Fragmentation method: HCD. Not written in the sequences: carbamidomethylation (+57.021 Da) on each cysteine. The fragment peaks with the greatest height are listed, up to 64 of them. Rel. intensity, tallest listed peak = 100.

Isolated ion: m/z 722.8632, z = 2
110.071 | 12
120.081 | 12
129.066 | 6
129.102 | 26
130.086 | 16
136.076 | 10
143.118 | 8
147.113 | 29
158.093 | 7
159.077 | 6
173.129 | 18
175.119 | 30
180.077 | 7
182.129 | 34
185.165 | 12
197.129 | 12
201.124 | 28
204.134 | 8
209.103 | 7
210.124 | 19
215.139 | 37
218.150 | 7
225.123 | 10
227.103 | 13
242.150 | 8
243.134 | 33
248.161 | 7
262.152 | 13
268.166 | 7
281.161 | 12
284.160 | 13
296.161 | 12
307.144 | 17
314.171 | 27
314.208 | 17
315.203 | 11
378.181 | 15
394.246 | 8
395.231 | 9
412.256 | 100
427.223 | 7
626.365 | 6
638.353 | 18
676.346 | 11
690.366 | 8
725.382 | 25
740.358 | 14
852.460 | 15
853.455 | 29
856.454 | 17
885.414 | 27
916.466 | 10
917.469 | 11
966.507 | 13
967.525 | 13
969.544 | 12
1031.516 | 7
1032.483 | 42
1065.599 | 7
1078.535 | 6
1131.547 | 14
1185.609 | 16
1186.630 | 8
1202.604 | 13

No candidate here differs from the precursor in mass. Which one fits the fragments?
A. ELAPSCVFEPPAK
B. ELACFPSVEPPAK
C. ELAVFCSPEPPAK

C; ELAVFCSPEPPAK.

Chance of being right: 0.99
Peak labels: 120.081 imm. F, 129.102 y(1)-H2O, 130.086 y(1)-NH3, 147.113 y(1), 201.124 y(2)-NH3, 215.139 a(2), 218.150 y(2), 225.123 b(2)-H2O, 227.103 PE internal, 243.134 b(2), 296.161 b(3)-H2O, 314.171 b(3), 315.203 y(3), 394.246 y(4)-H2O, 395.231 b(4)-H2O, 412.256 y(4), 638.353 y(6), 725.382 y(7), 885.414 y(8), 1032.483 y(9), 1131.547 y(10)